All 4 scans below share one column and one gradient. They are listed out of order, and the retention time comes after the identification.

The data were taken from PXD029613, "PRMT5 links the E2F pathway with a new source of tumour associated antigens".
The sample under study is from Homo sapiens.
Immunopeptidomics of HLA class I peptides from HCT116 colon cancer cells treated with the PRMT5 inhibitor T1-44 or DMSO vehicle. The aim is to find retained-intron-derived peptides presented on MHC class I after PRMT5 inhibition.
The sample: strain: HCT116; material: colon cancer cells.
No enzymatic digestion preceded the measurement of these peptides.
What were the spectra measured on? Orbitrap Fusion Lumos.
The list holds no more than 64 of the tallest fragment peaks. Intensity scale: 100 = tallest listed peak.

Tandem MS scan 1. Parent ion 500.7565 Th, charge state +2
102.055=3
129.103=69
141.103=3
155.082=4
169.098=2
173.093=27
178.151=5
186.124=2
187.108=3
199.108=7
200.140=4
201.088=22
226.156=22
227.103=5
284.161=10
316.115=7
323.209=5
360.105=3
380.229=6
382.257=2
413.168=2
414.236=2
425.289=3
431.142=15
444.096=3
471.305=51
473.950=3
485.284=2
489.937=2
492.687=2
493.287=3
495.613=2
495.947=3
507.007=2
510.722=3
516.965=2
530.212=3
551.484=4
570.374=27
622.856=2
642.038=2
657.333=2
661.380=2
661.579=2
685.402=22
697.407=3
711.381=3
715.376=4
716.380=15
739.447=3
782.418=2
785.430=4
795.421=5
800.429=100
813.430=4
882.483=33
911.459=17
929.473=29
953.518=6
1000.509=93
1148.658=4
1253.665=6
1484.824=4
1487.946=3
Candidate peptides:
1. AEDDVPRKA (0.99)
Interpreted peaks: 102.055 is immonium E, 173.093 is a2, 200.140 is y2-H2O, 201.088 is b2, 316.115 is b3, 360.105 is int. EDD, 382.257 is int. PRK, 431.142 is b4, 471.305 is y4, 530.212 is b5, 570.374 is y5, 685.402 is y6, 782.418 is y7-H2O, 800.429 is y7, 911.459 is b8, 929.473 is y8, 1000.509 is precursor
Eluted at 25.0 min

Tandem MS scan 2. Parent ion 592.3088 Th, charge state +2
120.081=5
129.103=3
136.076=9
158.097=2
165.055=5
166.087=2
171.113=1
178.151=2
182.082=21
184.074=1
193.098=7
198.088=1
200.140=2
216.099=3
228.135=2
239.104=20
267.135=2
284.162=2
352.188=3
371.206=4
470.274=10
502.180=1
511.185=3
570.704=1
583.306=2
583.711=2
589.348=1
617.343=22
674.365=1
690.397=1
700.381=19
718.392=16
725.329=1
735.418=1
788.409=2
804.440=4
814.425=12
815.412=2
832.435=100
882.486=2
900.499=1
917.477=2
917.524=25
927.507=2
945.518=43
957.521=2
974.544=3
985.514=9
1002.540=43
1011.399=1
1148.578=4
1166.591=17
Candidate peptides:
1. RVDVFTNLGY (0.99)
Interpreted peaks: 120.081 is immonium F, 136.076 is immonium Y, 171.113 is int. LG, 182.082 is y1, 198.088 is int. TN-H2O, 200.140 is int. NL-CO, 216.099 is int. TN, 228.135 is int. NL, 239.104 is y2, 352.188 is y3, 371.206 is b3, 470.274 is b4, 583.306 is precursor-H2O++, 589.348 is a5, 617.343 is b5, 690.397 is a6, 700.381 is b6-H2O, 718.392 is b6, 804.440 is a7, 814.425 is b7-H2O, 815.412 is b7-NH3, 832.435 is b7, 917.524 is a8, 927.507 is b8-H2O, 945.518 is b8, 974.544 is a9, 985.514 is b9-NH3, 1002.540 is b9
Eluted at 70.2 min

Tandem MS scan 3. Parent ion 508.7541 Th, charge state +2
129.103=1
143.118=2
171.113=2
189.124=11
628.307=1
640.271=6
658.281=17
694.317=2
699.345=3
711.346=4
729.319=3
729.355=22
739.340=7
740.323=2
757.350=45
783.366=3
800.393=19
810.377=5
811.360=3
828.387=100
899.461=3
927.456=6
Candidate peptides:
1. EERENVAVA (0.99)
Interpreted peaks: 171.113 is y2-H2O, 189.124 is y2, 640.271 is b5-H2O, 658.281 is b5, 729.355 is a6, 739.340 is b6-H2O, 740.323 is b6-NH3, 757.350 is b6, 800.393 is a7, 810.377 is b7-H2O, 811.360 is b7-NH3, 828.387 is b7, 899.461 is a8, 927.456 is b8
Eluted at 32.1 min

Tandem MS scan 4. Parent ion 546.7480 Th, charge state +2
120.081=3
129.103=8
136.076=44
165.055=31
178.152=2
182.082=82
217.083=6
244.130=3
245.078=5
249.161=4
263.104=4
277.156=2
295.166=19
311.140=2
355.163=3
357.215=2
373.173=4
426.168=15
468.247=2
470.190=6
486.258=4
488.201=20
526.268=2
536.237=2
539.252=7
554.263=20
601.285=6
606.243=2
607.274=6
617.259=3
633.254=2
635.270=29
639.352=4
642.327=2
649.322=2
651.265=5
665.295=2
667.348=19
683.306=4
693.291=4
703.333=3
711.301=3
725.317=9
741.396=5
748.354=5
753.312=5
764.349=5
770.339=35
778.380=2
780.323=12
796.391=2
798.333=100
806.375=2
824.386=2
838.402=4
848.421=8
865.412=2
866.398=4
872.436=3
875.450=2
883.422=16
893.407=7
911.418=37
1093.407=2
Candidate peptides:
1. DEKDFYLY (0.99)
Interpreted peaks: 120.081 is immonium F, 136.076 is immonium Y, 182.082 is y1, 217.083 is a2, 244.130 is int. KD, 245.078 is b2, 263.104 is int. DF, 277.156 is y2-H2O, 295.166 is y2, 311.140 is int. FY, 355.163 is b3-H2O, 373.173 is b3, 426.168 is int. DFY, 470.190 is b4-H2O, 488.201 is b4, 539.252 is int. DFYL, 554.263 is int. KDFY, 607.274 is a5, 617.259 is b5-H2O, 635.270 is b5, 770.339 is a6, 780.323 is b6-H2O, 798.333 is b6, 848.421 is y6, 883.422 is a7, 893.407 is b7-H2O, 911.418 is b7
Eluted at 70.6 min